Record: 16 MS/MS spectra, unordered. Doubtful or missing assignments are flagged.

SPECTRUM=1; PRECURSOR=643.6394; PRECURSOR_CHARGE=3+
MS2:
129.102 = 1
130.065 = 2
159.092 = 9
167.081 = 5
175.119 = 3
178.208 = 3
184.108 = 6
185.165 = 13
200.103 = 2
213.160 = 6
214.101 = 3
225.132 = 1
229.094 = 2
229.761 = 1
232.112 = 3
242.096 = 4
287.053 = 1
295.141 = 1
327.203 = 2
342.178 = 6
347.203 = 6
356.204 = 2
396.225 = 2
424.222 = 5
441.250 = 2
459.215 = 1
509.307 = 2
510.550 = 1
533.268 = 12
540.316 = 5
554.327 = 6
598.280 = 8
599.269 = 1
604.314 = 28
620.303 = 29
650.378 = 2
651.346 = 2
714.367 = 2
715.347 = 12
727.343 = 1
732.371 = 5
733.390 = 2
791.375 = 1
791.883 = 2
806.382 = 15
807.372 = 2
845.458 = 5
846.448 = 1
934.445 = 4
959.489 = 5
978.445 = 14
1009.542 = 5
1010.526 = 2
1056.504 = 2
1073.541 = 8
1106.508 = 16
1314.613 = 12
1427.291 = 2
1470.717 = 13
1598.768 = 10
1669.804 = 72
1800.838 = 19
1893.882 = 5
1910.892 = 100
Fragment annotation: 159.092 (imm. W), 175.119 (y1), 200.103 (internal AQ), 232.112 (a2), 242.096 (b2-18), 347.203 (y3), 356.204 (internal AQR), 459.215 (y4-17), 533.268 (y5), 598.280 (b5-17), 620.303 (y6), 727.343 (b13^2), 791.375 (y14-17^2), 791.883 (y14-17^2 iso1), 806.382 (y7), 934.445 (y8), 978.445 (b9-17), 1106.508 (b10-17), 1314.613 (y12), 1470.717 (y13), 1598.768 (y14), 1669.804 (y15), 1800.838 (y16)
Peptide: QMAQRPPGEQWSGEATR [0.99]
Elemental formula: C80H125N27O27S | Bond coverage: 12 of 16 | Measured neutral mass: 1927.896 Da

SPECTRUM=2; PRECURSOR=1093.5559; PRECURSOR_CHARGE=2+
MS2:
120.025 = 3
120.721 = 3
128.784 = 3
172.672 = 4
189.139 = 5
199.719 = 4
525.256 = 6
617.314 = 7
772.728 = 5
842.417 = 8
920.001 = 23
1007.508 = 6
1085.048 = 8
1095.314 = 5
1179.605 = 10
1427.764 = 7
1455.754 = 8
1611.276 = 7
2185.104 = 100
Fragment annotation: 525.256 (b9-17^2), 617.314 (b5), 842.417 (b14^2), 920.001 (y15^2), 1007.508 (y8), 1085.048 (precursor-17^2), 1179.605 (b10), 1427.764 (a12), 1455.754 (b12)
Peptide: TMDIRPNHTIYINNLNEK [0.90]
Elemental formula: C94H152N28O30S | Bond coverage: 5 of 17 | Measured neutral mass: 2185.097 Da

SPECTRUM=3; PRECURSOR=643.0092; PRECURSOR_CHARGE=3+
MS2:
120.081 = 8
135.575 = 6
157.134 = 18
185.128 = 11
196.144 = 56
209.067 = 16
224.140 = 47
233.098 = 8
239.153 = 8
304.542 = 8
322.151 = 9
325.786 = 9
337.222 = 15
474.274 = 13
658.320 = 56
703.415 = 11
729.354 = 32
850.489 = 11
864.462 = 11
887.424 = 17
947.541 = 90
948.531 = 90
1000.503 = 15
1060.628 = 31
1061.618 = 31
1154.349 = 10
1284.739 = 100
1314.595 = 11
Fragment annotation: 157.134 (a2), 185.128 (b2), 658.320 (y6), 729.354 (y7), 887.424 (y9), 1000.503 (y10)
Peptide: AIEASLASIALSAAPEEAGR [0.90]
Elemental formula: C82H139N23O30 | Bond coverage: 5 of 19 | Measured neutral mass: 1926.006 Da

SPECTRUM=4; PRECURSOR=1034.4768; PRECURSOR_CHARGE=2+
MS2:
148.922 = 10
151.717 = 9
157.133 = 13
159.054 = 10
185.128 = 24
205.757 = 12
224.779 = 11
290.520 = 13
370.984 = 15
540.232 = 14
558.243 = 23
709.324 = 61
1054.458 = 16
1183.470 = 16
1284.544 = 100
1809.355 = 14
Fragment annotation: 157.133 (a2), 185.128 (b2), 540.232 (b5-18), 558.243 (b5), 709.324 (y6), 1054.458 (y9), 1284.544 (y11)
Peptide: ALEEDLLTEDMVSC[Carbamidomethyl]DVTK [0.90]
Elemental formula: C85H142N20O35S2 | Bond coverage: 5 of 17 | Measured neutral mass: 2066.939 Da

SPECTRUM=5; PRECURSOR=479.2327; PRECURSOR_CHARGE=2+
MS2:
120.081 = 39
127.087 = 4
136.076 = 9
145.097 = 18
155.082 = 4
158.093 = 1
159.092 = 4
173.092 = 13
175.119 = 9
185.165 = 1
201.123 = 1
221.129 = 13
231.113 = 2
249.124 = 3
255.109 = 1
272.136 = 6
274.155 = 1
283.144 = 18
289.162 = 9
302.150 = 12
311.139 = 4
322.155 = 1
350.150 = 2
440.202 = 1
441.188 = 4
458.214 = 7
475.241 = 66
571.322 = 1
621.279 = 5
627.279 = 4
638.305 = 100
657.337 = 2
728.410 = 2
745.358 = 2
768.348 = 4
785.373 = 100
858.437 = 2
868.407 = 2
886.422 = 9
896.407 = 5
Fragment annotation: 120.081 (imm. F), 136.076 (imm. Y), 145.097 (a2), 155.082 (b2-18), 158.093 (y1-17), 159.092 (imm. W), 173.092 (b2), 175.119 (y1), 221.129 (internal TF-28), 231.113 (internal TF-18), 249.124 (internal TF), 272.136 (y2-17), 289.162 (y2), 302.150 (b3-18), 311.139 (y4-17^2), 322.155 (internal YW-28), 350.150 (internal YW), 458.214 (y3-17), 475.241 (y3), 621.279 (y4-17), 638.305 (y4), 768.348 (y5-17), 785.373 (y5), 868.407 (y6-18), 886.422 (y6)
Peptide: ATFYWNR [0.99]
Elemental formula: C46H60N12O11 | Bond coverage: 6 of 6 | Measured neutral mass: 956.451 Da

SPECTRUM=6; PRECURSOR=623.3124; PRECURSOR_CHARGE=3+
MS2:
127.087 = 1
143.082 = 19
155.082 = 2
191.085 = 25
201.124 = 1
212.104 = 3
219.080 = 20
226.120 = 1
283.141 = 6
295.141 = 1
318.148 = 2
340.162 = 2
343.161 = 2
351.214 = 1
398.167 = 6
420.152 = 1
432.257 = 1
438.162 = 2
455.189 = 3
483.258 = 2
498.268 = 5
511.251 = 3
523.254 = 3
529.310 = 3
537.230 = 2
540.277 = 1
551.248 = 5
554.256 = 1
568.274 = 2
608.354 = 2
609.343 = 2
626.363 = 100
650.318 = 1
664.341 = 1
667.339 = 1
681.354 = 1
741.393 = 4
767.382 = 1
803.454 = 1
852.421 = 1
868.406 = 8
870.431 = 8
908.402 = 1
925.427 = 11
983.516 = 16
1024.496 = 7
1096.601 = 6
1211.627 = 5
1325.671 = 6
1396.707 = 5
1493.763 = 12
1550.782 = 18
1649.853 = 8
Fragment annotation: 127.087 (internal GP-28), 155.082 (internal GP), 191.085 (a2), 219.080 (b2), 226.120 (internal GPA), 283.141 (internal PAN), 318.148 (b3), 340.162 (internal GPAN), 343.161 (internal NDI), 351.214 (internal PPR), 398.167 (internal PAND), 432.257 (y3), 483.258 (y8-18^2), 511.251 (internal PANDI), 529.310 (y4), 608.354 (y5-18), 626.363 (y5), 741.393 (y6), 767.382 (y14-17^2), 852.421 (y7-18), 870.431 (y7), 983.516 (y8), 1096.601 (y9), 1211.627 (y10), 1325.671 (y11), 1396.707 (y12), 1493.763 (y13), 1550.782 (y14), 1649.853 (y15)
Peptide: SMVGPANDILEDPPREK [0.99]
Elemental formula: C79H130N22O28S | Bond coverage: 13 of 16 | Measured neutral mass: 1866.915 Da

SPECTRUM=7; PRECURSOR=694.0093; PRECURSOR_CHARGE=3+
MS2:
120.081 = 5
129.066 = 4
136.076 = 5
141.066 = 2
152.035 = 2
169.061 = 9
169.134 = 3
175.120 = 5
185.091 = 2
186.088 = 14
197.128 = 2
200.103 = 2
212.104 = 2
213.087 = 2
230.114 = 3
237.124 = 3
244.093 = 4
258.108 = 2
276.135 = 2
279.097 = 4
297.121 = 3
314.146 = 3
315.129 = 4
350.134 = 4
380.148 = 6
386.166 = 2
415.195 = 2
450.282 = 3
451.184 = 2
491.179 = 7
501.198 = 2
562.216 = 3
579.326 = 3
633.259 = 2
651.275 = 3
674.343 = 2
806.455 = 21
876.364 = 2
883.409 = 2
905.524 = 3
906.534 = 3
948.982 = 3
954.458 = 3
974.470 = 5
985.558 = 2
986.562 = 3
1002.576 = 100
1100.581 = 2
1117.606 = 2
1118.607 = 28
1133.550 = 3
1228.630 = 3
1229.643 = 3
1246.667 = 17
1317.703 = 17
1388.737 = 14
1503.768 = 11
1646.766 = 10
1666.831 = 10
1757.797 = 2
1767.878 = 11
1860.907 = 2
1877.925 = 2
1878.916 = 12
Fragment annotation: 120.081 (imm. F), 136.076 (imm. Y), 169.061 (b2-17), 169.134 (internal PV-28), 175.120 (y1), 185.091 (internal DP-28), 186.088 (b2), 197.128 (internal PV), 200.103 (internal AQ), 212.104 (internal QT-18), 213.087 (internal DP), 230.114 (internal QT), 244.093 (internal QD), 258.108 (internal DAA), 279.097 (internal YD), 297.121 (b3-17), 314.146 (b3), 315.129 (internal AQD), 350.134 (internal YDA), 380.148 (internal TYD), 386.166 (internal DAAQ), 415.195 (b4), 450.282 (y3), 451.184 (internal TYDA), 579.326 (y4), 806.455 (y6), 905.524 (y7), 985.558 (y8-17), 1002.576 (y8), 1100.581 (y9-17), 1117.606 (y9), 1228.630 (y10-17), 1229.643 (y10-17 iso1), 1877.925 (y16-17)
Peptide: GQQTYDAAQDPVLNEFKR [0.99]
Elemental formula: C90H138N26O31 | Bond coverage: 10 of 17 | Measured neutral mass: 2079.006 Da

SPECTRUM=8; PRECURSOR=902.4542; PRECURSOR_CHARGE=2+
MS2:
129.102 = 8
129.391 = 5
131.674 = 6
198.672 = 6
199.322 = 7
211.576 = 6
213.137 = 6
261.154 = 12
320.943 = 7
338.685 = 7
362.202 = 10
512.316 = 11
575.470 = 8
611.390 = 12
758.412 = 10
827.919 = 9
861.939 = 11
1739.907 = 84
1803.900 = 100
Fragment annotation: 129.102 (y1-18), 261.154 (y2), 362.202 (y3), 512.316 (b4), 611.390 (b5), 758.412 (b6), 1803.900 (precursor)
Peptide: RILEVM[Oxidation]QQEANNTNK [0.90]
Elemental formula: C73H126N24O27S | Bond coverage: 5 of 14 | Measured neutral mass: 1802.894 Da

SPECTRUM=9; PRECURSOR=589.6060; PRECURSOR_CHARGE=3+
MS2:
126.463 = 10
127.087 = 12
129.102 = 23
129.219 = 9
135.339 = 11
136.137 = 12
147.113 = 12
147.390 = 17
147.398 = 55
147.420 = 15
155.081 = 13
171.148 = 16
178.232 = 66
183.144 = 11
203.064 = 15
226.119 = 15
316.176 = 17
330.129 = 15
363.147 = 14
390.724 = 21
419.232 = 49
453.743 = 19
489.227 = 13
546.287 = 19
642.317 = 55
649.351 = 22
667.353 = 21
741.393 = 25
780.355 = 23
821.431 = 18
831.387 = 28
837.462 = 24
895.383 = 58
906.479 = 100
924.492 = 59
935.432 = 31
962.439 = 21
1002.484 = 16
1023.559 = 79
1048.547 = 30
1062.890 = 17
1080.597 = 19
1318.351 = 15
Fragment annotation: 546.287 (y4), 642.317 (b7), 741.393 (b8), 780.355 (y6), 831.387 (y7-64), 895.383 (y7)
Peptide: GKDNVGAVMDSM[Oxidation]ELER [0.90]
Elemental formula: C70H119N21O28S2 | Bond coverage: 5 of 15 | Measured neutral mass: 1765.796 Da

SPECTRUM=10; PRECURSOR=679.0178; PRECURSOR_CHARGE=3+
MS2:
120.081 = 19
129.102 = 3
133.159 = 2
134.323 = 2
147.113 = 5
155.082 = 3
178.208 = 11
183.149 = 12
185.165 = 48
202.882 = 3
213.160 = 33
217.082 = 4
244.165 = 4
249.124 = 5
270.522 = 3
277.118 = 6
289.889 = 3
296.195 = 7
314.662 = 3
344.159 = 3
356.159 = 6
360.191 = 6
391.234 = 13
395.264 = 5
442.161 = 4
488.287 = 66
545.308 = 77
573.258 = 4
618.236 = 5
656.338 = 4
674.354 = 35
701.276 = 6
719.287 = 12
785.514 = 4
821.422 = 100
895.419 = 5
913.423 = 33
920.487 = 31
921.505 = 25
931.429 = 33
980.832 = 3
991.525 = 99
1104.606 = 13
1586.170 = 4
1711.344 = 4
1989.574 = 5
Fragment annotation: 120.081 (imm. F), 129.102 (y1-18), 147.113 (y1), 155.082 (internal GP), 185.165 (a2), 213.160 (b2), 217.082 (internal SE), 249.124 (internal FE-28), 277.118 (internal FE), 296.195 (b3-18), 391.234 (y3), 488.287 (y4), 545.308 (y5), 656.338 (y6-18), 674.354 (y6), 821.422 (y7), 913.423 (b9-18), 920.487 (y8), 931.429 (b9), 991.525 (y9), 1104.606 (y10)
Peptide: IVTASEDNTLAVFEGPPFK [0.99]
Elemental formula: C93H143N21O30 | Bond coverage: 10 of 18 | Measured neutral mass: 2034.032 Da

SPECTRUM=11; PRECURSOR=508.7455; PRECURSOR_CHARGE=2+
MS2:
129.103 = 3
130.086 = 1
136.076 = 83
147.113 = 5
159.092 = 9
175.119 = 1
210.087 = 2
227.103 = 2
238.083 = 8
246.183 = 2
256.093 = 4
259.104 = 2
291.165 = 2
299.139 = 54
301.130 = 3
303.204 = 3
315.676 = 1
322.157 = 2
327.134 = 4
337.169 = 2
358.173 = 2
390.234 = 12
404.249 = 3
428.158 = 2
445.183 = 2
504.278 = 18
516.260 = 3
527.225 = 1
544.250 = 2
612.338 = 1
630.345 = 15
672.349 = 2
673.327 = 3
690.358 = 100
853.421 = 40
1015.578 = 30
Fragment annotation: 129.103 (y1-18), 130.086 (y1-17), 136.076 (imm. Y), 147.113 (y1), 159.092 (imm. W), 246.183 (y2), 259.104 (internal NSG), 299.139 (a2), 301.130 (internal WN), 303.204 (y3), 327.134 (b2), 337.169 (y6-17^2), 358.173 (internal NSGV), 390.234 (y4), 445.183 (internal WNSG), 504.278 (y5), 672.349 (y6-18), 673.327 (y6-17), 690.358 (y6), 853.421 (y7)
Peptide: YYWNSGVK [0.99]
Elemental formula: C49H65N11O13 | Bond coverage: 7 of 7 | Measured neutral mass: 1015.476 Da

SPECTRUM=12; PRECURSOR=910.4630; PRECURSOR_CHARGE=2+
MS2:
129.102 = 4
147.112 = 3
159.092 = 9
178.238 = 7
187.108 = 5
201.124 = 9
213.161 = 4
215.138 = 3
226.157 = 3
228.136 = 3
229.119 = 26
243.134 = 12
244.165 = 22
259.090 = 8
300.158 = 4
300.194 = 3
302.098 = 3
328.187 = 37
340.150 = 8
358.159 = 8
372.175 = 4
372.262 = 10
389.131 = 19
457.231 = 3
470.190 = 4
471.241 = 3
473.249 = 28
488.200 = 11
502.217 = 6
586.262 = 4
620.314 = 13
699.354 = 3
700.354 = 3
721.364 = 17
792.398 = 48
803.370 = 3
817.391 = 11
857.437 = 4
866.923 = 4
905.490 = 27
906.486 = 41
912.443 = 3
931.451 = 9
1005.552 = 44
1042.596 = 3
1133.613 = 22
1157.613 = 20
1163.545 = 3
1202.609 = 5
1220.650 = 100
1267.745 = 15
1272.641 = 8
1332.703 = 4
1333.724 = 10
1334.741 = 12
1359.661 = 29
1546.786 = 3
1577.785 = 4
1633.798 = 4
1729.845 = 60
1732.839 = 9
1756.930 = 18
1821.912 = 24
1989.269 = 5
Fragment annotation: 187.108 (b2), 470.190 (b5-18), 473.249 (y5), 488.200 (b5), 620.314 (y6), 721.364 (y7), 792.398 (y8), 905.490 (y9), 1202.609 (y12-17), 1633.798 (y16)
Peptide: VSGDEISQVIATFGPSGR [0.90]
Elemental formula: C78H126N22O28 | Bond coverage: 7 of 17 | Measured neutral mass: 1818.911 Da

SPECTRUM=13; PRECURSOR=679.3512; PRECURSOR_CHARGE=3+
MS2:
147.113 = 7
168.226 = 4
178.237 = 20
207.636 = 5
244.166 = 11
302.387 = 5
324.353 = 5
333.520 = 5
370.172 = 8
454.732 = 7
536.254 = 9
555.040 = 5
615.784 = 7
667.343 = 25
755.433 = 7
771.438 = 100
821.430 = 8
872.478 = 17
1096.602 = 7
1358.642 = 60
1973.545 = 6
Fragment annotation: 147.113 (y1), 370.172 (internal GPNT), 667.343 (b7), 771.438 (y7), 821.430 (b9), 872.478 (y8)
Peptide: IPSGPNTPGSQQTPTQQGIK [0.90]
Elemental formula: C86H142N26O31 | Bond coverage: 5 of 19 | Measured neutral mass: 2035.032 Da

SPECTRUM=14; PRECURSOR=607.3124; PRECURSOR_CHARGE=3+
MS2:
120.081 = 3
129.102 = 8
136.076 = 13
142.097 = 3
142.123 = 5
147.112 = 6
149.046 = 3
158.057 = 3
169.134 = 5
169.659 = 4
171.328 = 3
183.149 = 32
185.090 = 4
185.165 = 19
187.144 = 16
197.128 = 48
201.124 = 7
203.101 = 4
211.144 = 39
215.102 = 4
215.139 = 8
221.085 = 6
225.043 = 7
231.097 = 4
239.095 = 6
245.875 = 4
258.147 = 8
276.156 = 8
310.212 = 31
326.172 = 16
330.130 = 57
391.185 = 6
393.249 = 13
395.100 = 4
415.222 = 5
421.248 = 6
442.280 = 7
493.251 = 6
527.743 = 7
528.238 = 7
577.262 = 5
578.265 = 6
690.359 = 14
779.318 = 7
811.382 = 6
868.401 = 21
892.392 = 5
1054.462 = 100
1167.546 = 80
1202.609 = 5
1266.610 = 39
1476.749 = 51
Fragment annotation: 129.102 (y1-18), 147.112 (y1), 183.149 (internal PL-28), 187.144 (a2), 197.128 (b2-18), 203.101 (internal TE-28), 211.144 (internal PL), 215.139 (b2), 231.097 (internal TE), 258.147 (y2-18), 276.156 (y2), 310.212 (internal PLV), 326.172 (b3-18), 391.185 (y3), 527.743 (y9^2), 577.262 (y4), 690.359 (y12^2), 811.382 (y6), 868.401 (y7), 1054.462 (y9), 1167.546 (y10), 1266.610 (y11), 1476.749 (y13)
Peptide: ITEPLVLGEGPHWDEK [0.99]
Elemental formula: C83H126N20O26 | Bond coverage: 12 of 15 | Measured neutral mass: 1818.915 Da

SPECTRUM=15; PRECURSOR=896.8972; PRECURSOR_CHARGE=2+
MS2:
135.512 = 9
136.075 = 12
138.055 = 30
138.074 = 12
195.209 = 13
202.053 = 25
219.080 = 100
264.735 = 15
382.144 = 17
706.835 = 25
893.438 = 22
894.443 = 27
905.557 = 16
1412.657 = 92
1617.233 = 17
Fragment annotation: 136.075 (imm. Y), 219.080 (b2), 382.144 (b3), 893.438 (y9)
Peptide: AM[Oxidation]YPNSGYSAETGGIMK [0.60] or another sequence or form [0.40]
Measured neutral mass: 1791.780 Da

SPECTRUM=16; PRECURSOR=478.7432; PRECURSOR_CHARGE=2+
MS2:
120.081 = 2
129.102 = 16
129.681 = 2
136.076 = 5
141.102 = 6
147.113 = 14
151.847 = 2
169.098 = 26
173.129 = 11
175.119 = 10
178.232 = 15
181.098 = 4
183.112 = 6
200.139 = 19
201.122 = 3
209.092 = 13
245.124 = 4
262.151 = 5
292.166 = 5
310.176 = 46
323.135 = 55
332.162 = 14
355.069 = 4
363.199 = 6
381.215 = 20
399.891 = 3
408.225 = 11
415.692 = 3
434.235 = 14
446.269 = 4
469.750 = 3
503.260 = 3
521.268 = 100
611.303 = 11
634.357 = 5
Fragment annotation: 173.129 (internal IS-28), 175.119 (y1), 181.098 (a2), 183.112 (internal IS-18), 201.122 (internal IS), 209.092 (b2), 245.124 (y2-17), 262.151 (y2), 323.135 (b3), 363.199 (y3), 434.235 (y4), 503.260 (y5-18), 521.268 (y5), 634.357 (y6)
Peptide: [Gln->pyro-Glu]-QPNISATSR [0.99]
Elemental formula: C39H65N13O15 | Bond coverage: 7 of 8 | Measured neutral mass: 955.472 Da

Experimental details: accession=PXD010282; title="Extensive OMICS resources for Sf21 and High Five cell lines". The study covers Spodoptera frugiperda and Trichoplusia ni. Proteins were digested with trypsin. Fragments with a clear isotope pattern were recalculated as singly charged ions.